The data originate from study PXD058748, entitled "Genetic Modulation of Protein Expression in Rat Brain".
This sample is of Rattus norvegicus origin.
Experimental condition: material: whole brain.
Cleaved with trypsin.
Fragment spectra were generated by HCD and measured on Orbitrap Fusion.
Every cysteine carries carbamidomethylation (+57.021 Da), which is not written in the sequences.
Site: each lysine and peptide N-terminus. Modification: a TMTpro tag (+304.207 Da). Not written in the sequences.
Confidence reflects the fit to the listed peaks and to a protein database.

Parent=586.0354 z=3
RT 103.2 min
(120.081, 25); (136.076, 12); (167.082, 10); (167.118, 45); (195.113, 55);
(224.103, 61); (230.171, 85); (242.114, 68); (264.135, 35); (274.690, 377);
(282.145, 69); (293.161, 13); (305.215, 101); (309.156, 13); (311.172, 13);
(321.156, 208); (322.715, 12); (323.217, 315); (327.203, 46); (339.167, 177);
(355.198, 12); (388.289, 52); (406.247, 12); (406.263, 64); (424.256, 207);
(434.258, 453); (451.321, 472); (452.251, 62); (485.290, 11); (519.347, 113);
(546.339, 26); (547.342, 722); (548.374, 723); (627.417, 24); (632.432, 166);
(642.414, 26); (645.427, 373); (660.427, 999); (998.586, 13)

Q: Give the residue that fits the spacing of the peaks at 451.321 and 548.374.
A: Gap: 97.053 | Match: proline (P) | Residue mass: 97.053

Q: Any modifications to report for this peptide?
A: No, nothing to report.

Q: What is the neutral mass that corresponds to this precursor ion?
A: It is 1755.084 Da, since (m/z − 1.00728) × 3 gives that value.

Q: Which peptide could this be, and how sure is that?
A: ELLPPSGLPPK (99%)

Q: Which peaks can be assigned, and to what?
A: 451.32 y1 | 548.37 y2 | 274.69 y2^2 | 645.43 y3 | 323.22 y3^2 | 434.26 b1 | 547.34 b2 | 660.43 b3 | 998.59 b7 | 627.42 y3-18 | 642.41 b3-18 | 406.26 a1 | 519.35 a2 | 632.43 a3 | 167.12 internal-PP-28 | 195.11 internal-PP | 224.10 internal-PSG-18 | 242.11 internal-PSG | 264.14 internal-PPS-18 | 282.15 internal-PPS | 339.17 internal-PPSG | 355.20 internal-PSGL | 452.25 internal-PPSGL | 305.22 tag ion